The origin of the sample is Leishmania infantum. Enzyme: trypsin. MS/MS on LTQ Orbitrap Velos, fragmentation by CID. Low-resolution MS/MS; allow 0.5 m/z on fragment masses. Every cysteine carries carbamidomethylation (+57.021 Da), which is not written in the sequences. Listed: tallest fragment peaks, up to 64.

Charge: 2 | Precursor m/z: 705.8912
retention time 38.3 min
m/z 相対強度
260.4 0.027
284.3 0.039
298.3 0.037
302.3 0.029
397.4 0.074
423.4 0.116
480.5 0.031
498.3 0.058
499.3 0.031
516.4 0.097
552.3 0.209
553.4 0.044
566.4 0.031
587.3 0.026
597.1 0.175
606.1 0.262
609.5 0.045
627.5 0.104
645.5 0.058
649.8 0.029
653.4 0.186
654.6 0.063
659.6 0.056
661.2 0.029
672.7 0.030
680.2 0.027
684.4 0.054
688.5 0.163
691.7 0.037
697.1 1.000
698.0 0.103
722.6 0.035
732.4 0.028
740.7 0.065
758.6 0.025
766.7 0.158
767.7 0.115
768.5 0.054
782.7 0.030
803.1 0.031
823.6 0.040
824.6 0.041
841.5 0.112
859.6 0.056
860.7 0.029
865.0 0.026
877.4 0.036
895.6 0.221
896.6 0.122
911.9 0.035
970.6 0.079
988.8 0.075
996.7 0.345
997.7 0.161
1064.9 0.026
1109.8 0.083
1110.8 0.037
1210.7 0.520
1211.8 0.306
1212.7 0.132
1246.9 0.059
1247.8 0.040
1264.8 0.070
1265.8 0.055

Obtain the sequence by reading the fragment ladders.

Precursor record: m/z 705.8912 | charge 2+ | neutral mass 1409.768 Da.

y series, read from the C-terminus, starting from water plus a proton (19.018):
y2 260.4: +241.4 = a mass that would fit K/Q + L/I
y3 423.4: +163.0 = Y
y4 552.3: +128.9 = E
y5 653.4: +101.1 = T
y6 766.7: +113.3 = L/I
y7 895.6: +128.9 = E
y8 996.7: +101.1 = T
y9 1109.8: +113.1 = L/I
y10 1210.7: +100.9 = T
Going from the last y ion to the whole peptide (MH+): 200.1 = a mass that would fit A + E, or L/I + S, or T + V

From a start of one proton (1.007), the b ions read from the N-terminal end:
b? 302.3: +301.3 = a mass that would fit D + W
b? 516.4: +214.1 = a mass that would fit D + V, or L/I + T
b? 645.5: +129.1 = E
b? 758.6: +113.1 = L/I
b? 859.6: +101.0 = T
b? 988.8: +129.2 = E
b? 1264.8: +276.0 = a mass that would fit E + F, or E + M(+15.99), or L/I + Y
MH+ less water exceeds the last b ion by 128.0, corresponding to K/Q

b 1264.8 plus y 260.4 differs from the neutral mass plus two protons by 113.4 = L/I

Sequence with mass gaps: <gap 200.1>TLTELTEYL(K/Q). Mass does not tell L from I, so L stands for either.

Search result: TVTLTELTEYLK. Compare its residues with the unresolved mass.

TV weighs 200.116, for the gap of 200.1.
The whole peptide comes to 1409.765 Da, against 1409.768 measured.

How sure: near certain, 99%
Peak labels: 260.4: y_2, 423.4: y_3, 552.3: y_4, 653.4: y_5, 766.7: y_6, 895.6: y_7, 996.7: y_8, 1109.8: y_9, 1210.7: y_10, 606.1: y_10++, 302.3: b_3, 516.4: b_5, 645.5: b_6, 758.6: b_7, 859.6: b_8, 988.8: b_9, 1264.8: b_11, 597.1: y_10-H2O++, 284.3: b_3-H2O, 397.4: b_4-H2O, 498.3: b_5-H2O, 627.5: b_6-H2O, 740.7: b_7-H2O, 841.5: b_8-H2O, 970.6: b_9-H2O, 1246.9: b_11-H2O, 697.1: precursor-H2O++, 553.4: y_4 iso1, 654.6: y_5 iso1, 860.7: b_8 iso1, 896.6: y_7 iso1, 997.7: y_8 iso1, 1110.8: y_9 iso1, 1211.8: y_10 iso1, 1247.8: b_11-H2O iso1, 1265.8: b_11 iso1